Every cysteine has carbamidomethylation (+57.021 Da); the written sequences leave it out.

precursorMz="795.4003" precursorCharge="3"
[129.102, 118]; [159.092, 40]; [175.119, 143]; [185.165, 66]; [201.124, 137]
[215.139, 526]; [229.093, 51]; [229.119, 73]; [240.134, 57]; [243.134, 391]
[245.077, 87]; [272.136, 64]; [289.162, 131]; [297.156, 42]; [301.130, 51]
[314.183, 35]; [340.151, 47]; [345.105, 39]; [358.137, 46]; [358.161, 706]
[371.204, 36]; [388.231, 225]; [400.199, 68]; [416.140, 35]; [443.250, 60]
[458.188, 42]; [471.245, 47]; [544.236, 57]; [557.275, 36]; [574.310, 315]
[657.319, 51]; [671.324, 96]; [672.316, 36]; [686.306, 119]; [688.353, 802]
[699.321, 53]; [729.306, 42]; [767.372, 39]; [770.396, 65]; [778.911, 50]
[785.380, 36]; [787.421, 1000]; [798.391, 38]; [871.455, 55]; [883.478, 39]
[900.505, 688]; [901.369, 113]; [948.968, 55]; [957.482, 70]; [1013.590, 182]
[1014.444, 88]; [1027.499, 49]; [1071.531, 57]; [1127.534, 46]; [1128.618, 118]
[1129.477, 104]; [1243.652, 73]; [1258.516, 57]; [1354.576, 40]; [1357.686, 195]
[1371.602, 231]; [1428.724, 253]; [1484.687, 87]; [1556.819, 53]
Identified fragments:
ion	m/z
y1 +R	175.119
y2 +N	289.162
y3 +V	388.231
y4 +W	574.310
y5 +N	688.353
y6 +V	787.421
y7 +I	900.505
y8 +I	1013.590
y9 +D	1128.618
y10 +D	1243.652
y11 +N	1357.686
y12 +A	1428.724
y13 +K	1556.819
y13(2+)	778.911
y15(2+) +GQ	871.455
y17(2+) +GD	957.482
y19(2+) +DL	1071.531
b2 +LE	243.134
b3 +D	358.161
b4 +L	471.245
b10	1027.499
b13 +NDD	1371.602
b13(2+)	686.306
b14 +I	1484.687
y2-17	272.136
y3-17	371.204
y5-17	671.324
y6-17	770.396
y7-17	883.478
y17-17(2+)	948.968
y20-17(2+)	1127.534
b3-18	340.151
b13-17	1354.576
a2	215.139
a4	443.250
int. DL-28	201.124
int. DL	229.119
int. ED	245.077
int. NW	301.130
int. GQK	314.183
int. NDD	345.105
int. GDGQ	358.137
int. VNW	400.199
int. ANDD	416.140
int. NDDI	458.188
W immonium	159.092
Proposed peptide: LEDLGDGQKANDDIIVNWVNR (almost certain)
Modified residues: none
Calculated mass: 2383.1768 Da
Mass error: +1.0 ppm
From protein: Plastin-3 (PLS3, P13797)
Organism: Homo sapiens
Measured neutral mass: 2383.179 Da

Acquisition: The sample derives from Homo sapiens. Sample conditions: clinical group: histologically normal; time: fetal; material: liver; extract: basic reversed-phase peptide fractionation; method: basic reversed-phase fractionation, LTQ Orbitrap Elite; fraction: 08. For these spectra the fragmentation method was HCD.